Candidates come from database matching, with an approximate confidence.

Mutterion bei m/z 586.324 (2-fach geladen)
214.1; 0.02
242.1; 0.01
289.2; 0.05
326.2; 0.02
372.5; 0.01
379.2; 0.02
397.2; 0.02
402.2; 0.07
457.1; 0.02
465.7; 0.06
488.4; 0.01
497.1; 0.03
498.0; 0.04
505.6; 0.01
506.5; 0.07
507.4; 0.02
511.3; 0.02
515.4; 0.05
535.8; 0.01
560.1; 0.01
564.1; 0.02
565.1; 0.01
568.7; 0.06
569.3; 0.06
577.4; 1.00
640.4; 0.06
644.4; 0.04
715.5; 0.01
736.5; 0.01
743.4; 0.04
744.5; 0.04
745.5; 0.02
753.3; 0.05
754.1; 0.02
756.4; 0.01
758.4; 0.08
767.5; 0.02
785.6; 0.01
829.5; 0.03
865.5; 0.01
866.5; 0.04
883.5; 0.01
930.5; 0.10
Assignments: 289.2 y2, 402.2 y3, 465.7 y8^2, 515.4 y4, 577.4 precursor-H2O^2, 640.4 b6-NH3, 644.4 y5, 753.3 b7-NH3, 754.1 b7-NH3 13C, 758.4 y6, 829.5 y7, 866.5 b8-NH3, 930.5 y8
Sequence: QITANELLNR [firm]
Mods: none
Monoisotopic mass: 1170.6357 Da
Share of listed intensity explained: 72%
Neutral mass: 1170.633 Da

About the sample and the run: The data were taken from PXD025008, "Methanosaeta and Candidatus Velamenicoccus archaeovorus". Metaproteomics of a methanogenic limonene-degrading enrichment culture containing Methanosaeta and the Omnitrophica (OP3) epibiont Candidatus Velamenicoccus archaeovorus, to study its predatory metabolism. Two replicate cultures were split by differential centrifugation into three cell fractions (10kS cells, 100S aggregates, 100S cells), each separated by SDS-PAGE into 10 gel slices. Protease for the digest: trypsin. These are CID spectra acquired on LTQ Orbitrap Velos. Low-resolution MS/MS; allow 0.5 m/z on fragment masses.